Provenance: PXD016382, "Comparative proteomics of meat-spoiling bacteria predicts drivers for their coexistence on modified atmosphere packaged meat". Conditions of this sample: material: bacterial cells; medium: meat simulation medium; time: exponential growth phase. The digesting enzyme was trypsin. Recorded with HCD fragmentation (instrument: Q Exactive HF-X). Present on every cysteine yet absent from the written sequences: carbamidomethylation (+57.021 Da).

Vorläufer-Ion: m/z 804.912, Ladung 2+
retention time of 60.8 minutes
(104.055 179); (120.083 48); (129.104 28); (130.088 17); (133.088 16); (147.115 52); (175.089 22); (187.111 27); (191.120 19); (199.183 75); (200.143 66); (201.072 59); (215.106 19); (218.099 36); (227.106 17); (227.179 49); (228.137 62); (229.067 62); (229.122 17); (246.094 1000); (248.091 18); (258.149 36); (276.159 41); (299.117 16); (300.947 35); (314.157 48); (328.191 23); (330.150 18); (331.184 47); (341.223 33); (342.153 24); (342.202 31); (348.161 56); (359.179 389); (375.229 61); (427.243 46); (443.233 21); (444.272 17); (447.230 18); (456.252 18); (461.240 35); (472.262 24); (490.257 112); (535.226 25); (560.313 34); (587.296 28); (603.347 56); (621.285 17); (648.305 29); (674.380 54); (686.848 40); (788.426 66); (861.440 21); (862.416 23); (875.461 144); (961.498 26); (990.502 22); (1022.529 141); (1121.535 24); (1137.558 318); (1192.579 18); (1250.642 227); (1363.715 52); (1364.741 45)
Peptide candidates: {"MNILDFSNALDVEK": "very strong"}
Modified residues: none; Elemental formula: C70H113N17O24S; Intensity explained: 81%; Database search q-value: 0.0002; From protein: Heat-inducible transcription repressor HrcA (hrcA, A0A5F0N0W3); Location: 237-250; Measured neutral mass: 1607.809 Da; Residues whose order the peaks leave open: M1-N2
Fragment assignments: {"y1": 147.12, "y2": 276.16, "y3": 375.23, "y4": 490.26, "y5": 603.35, "y6": 674.38, "y7": 788.43, "y8": 875.46, "y9": 1022.53, "y10": 1137.56, "y11": 1250.64, "b2": 246.09, "b3": 359.18, "b4": 472.26, "b5": 587.30, "y1-18": 129.10, "y1-17": 130.09, "y2-18": 258.15, "b2-17": 229.07, "b3-17": 342.15, "a2": 218.10, "a3": 331.18, "a4": 444.27, "internal DV-28": 187.11, "internal IL-28": 199.18, "internal NI-28": 200.14, "internal DV": 215.11, "internal IL": 227.18, "internal NI": 228.14, "internal LD": 229.12, "internal LDV": 328.19, "internal NIL": 341.22, "internal NILD": 456.25, "Imm-M": 104.06, "Imm-F": 120.08}